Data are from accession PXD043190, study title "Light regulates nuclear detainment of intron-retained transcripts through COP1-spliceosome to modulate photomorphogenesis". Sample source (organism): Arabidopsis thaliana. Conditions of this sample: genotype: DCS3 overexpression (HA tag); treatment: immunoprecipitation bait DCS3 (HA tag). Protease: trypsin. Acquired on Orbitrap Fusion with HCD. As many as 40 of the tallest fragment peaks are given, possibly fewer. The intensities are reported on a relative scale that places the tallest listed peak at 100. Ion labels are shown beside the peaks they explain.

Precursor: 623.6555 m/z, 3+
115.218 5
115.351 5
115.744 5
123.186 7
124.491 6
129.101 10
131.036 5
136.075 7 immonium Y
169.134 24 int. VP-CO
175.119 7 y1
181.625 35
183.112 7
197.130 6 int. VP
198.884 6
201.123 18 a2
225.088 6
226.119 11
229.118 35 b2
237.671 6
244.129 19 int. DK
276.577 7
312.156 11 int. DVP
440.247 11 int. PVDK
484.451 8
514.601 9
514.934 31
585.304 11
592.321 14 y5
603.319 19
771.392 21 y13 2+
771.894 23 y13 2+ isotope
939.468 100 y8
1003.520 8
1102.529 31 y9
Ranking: {"LDVPVDKYPSYNFVGR": 0.90}
PTMs: none
Calculated mass: 1867.9468 Da
Bond coverage: 6 of 15
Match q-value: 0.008
Observed mass: 1867.945 Da
Order taken from the database: L1-D2, P4-K7, P9-Y11, N12-G15